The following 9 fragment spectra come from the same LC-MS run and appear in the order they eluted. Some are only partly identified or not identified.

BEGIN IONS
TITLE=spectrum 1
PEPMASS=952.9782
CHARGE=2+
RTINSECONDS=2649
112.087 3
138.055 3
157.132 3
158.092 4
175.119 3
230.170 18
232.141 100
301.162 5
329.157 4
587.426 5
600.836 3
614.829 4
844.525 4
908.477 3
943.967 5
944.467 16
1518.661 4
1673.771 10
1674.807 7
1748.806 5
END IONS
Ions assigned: 112.087: imm R-NH3, 158.092: y1-NH3, 175.119: y1, 230.170: intact tag, 232.141: y2, 329.157: y3-H2O, 587.426: b1, 614.829: b6++, 844.525: b3, 943.967: precursor-H2O++, 944.467: precursor-NH3++
First choice: [TMT6plex]-K[TMT6plex]QESHC[Carbamidomethyl]IC[Carbamidomethyl]GN[Deamidated]GR
Posterior probability: 0.55

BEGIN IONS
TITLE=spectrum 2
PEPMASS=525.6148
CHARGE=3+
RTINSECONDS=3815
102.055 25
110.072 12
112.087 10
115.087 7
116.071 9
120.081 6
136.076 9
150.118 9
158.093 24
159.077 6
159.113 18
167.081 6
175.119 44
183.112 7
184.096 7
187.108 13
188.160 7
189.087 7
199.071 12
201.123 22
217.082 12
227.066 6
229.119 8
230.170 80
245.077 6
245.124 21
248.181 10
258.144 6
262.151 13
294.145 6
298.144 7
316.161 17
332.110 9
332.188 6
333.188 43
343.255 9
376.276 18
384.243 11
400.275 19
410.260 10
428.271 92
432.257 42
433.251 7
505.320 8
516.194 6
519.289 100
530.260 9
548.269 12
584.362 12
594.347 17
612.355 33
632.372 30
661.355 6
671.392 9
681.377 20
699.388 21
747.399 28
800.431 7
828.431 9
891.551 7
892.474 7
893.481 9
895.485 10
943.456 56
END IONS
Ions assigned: 102.055: imm E, 112.087: imm R-NH3, 158.093: y1-NH3, 159.077: int. AS, 159.113: int. SV-CO, 175.119: y1, 183.112: int. LS-H2O, 187.108: int. SV, 189.087: int. SE-CO, 199.071: int. SE-H2O, 201.123: int. LS, 217.082: int. SE, 227.066: int. ED-H2O, 229.119: int. DL, 230.170: intact tag, 245.077: int. ED, 245.124: y2-NH3, 258.144: int. SVA, 262.151: y2, 316.161: y3-NH3, 332.110: int. SED, 333.188: y3, 400.275: a2, 410.260: b2-H2O, 428.271: b2, 432.257: y4, 516.194: int. PSSED, 519.289: y5, 584.362: a4, 594.347: b4-H2O, 612.355: b4, 632.372: y6, 671.392: a5, 681.377: b5-H2O, 699.388: b5, 747.399: y7, 800.431: a6, 828.431: b6, 943.456: b7
First choice: [TMT6plex]-PTPSSEDLSVASR
Posterior probability: 0.99

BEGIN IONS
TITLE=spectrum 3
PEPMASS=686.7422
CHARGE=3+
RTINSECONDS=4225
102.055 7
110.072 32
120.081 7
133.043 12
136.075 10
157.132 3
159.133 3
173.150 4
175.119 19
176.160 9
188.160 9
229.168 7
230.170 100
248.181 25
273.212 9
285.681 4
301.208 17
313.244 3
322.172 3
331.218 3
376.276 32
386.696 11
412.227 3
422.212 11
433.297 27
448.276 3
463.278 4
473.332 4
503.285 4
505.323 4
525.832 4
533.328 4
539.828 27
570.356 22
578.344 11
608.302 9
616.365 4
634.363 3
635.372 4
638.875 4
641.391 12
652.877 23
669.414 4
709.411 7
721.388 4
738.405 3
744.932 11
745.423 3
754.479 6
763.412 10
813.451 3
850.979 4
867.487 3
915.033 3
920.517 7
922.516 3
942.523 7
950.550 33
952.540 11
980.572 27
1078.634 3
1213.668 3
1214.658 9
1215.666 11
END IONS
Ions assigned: 102.055: imm E, 110.072: imm H, 120.081: imm F, 133.043: imm C(cam), 230.170: intact tag, 273.212: a1, 285.681: y3++, 301.208: b1, 376.276: y1, 433.297: y2, 448.276: b2, 539.828: b5++, 570.356: y3, 608.302: b3, 641.391: y4, 652.877: b7++, 669.414: y8++, 709.411: b8++, 721.388: b4, 744.932: b9++, 754.479: y5, 813.451: b10++, 980.572: y7, 1078.634: b5
First choice: [TMT6plex]-AFC[Carbamidomethyl]LK[TMT6plex]PEIAHGK[TMT6plex]
Posterior probability: 0.75

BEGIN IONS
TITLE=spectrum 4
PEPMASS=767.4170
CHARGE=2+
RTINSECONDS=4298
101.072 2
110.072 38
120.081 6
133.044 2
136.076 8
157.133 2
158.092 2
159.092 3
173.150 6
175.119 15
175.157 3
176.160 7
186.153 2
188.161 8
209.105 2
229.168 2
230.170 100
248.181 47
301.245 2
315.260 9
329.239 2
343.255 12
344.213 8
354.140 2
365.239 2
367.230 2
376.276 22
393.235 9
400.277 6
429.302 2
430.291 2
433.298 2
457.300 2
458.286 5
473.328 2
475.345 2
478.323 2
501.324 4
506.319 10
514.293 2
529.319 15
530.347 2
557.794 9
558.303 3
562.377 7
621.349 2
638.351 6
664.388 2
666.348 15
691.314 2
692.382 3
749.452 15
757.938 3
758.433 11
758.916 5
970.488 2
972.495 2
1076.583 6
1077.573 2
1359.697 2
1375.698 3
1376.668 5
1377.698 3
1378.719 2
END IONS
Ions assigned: 120.081: imm F, 136.076: imm Y, 230.170: intact tag, 365.239: a1, 376.276: y1, 393.235: b1, 433.298: y2, 478.323: a2, 506.319: b2, 621.349: b3
First choice: [TMT6plex]-YIDGSFGMGK[TMT6plex] via the M+1 peak
Posterior probability: 0.35

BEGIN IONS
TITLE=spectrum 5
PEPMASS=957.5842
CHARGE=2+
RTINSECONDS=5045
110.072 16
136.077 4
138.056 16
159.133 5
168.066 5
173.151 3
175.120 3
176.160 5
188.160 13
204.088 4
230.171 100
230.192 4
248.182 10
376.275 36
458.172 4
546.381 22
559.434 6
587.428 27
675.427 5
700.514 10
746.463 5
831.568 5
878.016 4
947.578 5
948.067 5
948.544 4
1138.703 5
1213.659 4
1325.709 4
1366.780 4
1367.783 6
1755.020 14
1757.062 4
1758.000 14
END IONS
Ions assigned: 230.171: intact tag, 376.275: y1, 546.381: y3, 559.434: a1, 587.428: b1, 675.427: y4, 700.514: b2, 746.463: y5, 947.578: precursor-H2O++, 948.067: precursor-NH3++, 1366.780: b8, 1367.783: b8 iso1
First choice: [TMT6plex]-K[TMT6plex]LMTSFAEGLK[TMT6plex] via the M+2 peak
Posterior probability: 0.99

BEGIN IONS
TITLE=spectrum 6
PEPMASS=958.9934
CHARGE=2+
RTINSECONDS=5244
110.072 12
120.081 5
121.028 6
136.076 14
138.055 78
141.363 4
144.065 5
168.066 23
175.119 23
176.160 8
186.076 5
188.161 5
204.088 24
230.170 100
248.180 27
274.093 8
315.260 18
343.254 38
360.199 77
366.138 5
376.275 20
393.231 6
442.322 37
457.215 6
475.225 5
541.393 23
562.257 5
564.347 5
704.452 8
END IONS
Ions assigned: 136.076: imm Y, 175.119: y1, 230.170: intact tag, 315.260: a1, 343.254: b1, 360.199: y3, 442.322: b2, 457.215: y4-H2O, 475.225: y4, 541.393: b3, 562.257: y5, 704.452: b4
First choice: [TMT6plex]-LVVYYTC[Carbamidomethyl]LNSN[Deamidated]GQR
Posterior probability: 0.55

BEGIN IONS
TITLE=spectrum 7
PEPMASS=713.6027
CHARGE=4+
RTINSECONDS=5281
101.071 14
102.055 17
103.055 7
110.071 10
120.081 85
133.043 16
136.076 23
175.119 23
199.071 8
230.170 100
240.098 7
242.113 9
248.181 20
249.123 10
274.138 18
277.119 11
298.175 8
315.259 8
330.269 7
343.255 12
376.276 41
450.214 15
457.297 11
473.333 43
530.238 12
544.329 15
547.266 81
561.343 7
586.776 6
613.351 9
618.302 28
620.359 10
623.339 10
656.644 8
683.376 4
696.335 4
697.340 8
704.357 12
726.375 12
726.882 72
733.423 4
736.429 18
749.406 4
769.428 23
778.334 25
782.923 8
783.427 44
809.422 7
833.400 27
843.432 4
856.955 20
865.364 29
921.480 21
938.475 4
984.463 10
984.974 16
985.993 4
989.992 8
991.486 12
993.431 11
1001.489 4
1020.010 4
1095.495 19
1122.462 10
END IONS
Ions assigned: 101.071: imm Q, 102.055: imm E, 120.081: imm F, 133.043: imm C(cam), 175.119: y1, 230.170: intact tag, 242.113: int. AP[Oxidation]G, 315.259: a1, 343.255: b1, 450.214: y4, 457.297: b2, 544.329: b3, 620.359: int. FDK[TMT6plex], 704.357: b4, 726.882: b8++, 749.406: int. EFDK[TMT6plex], 783.427: b9++, 833.400: b5, 856.955: b10++, 921.480: b11++, 1020.010: b13-H2O++, 1095.495: b7
First choice: [TMT6plex]-INSC[Carbamidomethyl]EFDK[TMT6plex]IFEQSC[Carbamidomethyl]AP[Oxidation]GSMR via the M+1 peak
Posterior probability: 0.80
Other contenders: [TMT6plex]-INSC[Carbamidomethyl]EFDK[TMT6plex]IFEQSC[Carbamidomethyl]APGSM[Oxidation]R via the M+1 peak (prob. 0.10)
The peaks do not settle the modification site.

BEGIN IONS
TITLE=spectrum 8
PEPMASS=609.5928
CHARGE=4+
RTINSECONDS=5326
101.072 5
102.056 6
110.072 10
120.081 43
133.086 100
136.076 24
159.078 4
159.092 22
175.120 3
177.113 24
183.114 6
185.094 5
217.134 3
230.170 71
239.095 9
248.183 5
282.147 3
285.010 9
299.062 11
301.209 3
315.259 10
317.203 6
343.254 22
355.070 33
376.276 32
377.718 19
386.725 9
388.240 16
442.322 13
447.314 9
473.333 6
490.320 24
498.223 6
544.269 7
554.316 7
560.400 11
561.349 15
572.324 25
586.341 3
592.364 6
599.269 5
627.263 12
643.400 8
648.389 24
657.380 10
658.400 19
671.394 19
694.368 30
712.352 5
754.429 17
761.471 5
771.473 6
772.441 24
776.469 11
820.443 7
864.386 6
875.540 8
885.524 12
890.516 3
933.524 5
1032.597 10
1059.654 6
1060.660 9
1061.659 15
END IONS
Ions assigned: 101.072: imm Q, 102.056: imm E, 110.072: imm H, 120.081: imm F, 136.076: imm Y, 230.170: intact tag, 317.203: b1, 376.276: y1, 388.240: b2, 554.316: b4-H2O, 560.400: y3, 572.324: b4
First choice: [TMT6plex]-SASPHRNAYRTEFQALK[TMT6plex] via the M+1 peak
Posterior probability: 0.50

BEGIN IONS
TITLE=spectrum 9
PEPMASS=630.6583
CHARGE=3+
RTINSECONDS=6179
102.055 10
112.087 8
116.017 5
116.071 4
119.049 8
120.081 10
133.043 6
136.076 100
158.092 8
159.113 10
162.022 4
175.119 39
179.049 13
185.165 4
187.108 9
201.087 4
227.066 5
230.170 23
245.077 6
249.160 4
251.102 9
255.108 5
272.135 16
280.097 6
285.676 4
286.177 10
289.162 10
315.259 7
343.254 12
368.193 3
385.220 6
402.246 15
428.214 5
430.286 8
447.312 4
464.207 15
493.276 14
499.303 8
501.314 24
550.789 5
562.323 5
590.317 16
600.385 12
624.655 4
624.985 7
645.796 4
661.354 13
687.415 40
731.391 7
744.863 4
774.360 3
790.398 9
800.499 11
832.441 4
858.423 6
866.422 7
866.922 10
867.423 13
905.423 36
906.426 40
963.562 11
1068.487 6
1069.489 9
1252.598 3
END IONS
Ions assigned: 102.055: imm E, 112.087: imm R-NH3, 133.043: imm C(cam), 136.076: imm Y, 158.092: y1-NH3, 159.113: int. SV-CO, 175.119: y1, 187.108: int. SV, 201.087: int. AE, 230.170: intact tag, 272.135: y2-NH3, 286.177: int. SVV, 289.162: y2, 315.259: a1, 343.254: b1, 385.220: y3-NH3, 402.246: y3, 430.286: b2, 501.314: y4, 550.789: y9++, 562.323: a3, 590.317: b3, 600.385: y5, 624.655: precursor-H2O+++, 624.985: precursor-NH3+++, 661.354: b4, 687.415: y6, 774.360: y13++, 790.398: b5, 800.499: y7, 963.562: y8
First choice: [TMT6plex]-LSC[Carbamidomethyl]AEDYLSVVLNR, carrying a sodium ion in place of a proton (+21.982 Da) at an undetermined site
Posterior probability: 0.90

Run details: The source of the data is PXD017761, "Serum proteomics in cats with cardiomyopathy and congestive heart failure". organism=Felis catus. The study looks for serum protein biomarkers of feline primary cardiomyopathy with congestive heart failure. Serum from cats with cardiomyopathy and congestive heart failure, cats with asymptomatic cardiomyopathy and healthy cats was compared by TMT-based quantitative proteomics. Each run is a TMT sixplex pool of five samples plus a pooled internal standard. Sample conditions: material: serum. The peptides come from proteins digested with trypsin. The peptides were measured on Q Exactive.